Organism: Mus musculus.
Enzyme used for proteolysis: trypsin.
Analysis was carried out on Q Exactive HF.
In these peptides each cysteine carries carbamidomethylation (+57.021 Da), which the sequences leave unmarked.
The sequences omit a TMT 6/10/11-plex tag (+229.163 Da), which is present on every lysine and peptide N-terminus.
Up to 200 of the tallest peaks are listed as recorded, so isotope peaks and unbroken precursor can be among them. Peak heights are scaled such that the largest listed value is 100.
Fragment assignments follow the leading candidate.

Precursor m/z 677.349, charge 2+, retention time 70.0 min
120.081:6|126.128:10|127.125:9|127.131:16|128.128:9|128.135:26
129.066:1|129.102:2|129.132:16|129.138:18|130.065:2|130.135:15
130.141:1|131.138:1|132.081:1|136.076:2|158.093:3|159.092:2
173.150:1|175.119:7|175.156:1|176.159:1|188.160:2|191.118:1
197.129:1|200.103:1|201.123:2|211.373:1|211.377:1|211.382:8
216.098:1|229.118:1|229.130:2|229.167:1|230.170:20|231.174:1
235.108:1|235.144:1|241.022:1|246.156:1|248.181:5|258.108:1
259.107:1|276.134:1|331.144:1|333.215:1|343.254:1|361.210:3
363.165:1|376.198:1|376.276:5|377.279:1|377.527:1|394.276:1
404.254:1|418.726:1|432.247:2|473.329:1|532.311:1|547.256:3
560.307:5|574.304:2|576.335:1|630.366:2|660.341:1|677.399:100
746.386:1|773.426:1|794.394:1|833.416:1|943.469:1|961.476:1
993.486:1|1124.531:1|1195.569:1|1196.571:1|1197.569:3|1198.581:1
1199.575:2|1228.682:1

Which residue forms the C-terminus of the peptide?
Arginine, R.

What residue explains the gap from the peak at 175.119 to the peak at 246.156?
A residue mass of 71.037, that of alanine (A), matches the observed gap of 71.037.

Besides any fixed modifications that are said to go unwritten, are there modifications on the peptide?
Modifications to report: none.

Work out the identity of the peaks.
* 175.119 = y_1 +R
* 246.156 = y_2 +A
* 794.394 = y_6
* 993.486 = y_8 +AQ
* 361.210 = b_1 +M
* 432.247 = b_2 +A
* 560.307 = b_3 +Q
* 746.386 = b_4 +W
* 833.416 = b_5 +S
* 961.476 = b_6 +Q
* 158.093 = y_1-NH3
* 229.130 = y_2-NH3
* 376.198 = y_3-NH3
* 943.469 = b_6-H2O
* 333.215 = a_1
* 404.254 = a_2
* 532.311 = a_3
* 363.165 = int SQF
* 120.081 = imm. F
* 159.092 = imm. W
* 230.170 = tag ion
* 126.128 = reporter
* 127.125 = reporter
* 127.131 = reporter
* 128.128 = reporter
* 128.135 = reporter
* 129.132 = reporter
* 129.138 = reporter
* 130.135 = reporter
* 130.141 = reporter
* 131.138 = reporter
* 231.174 = tag ion isotope

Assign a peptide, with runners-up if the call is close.
1. MAQWSQFAR (confidence 99%)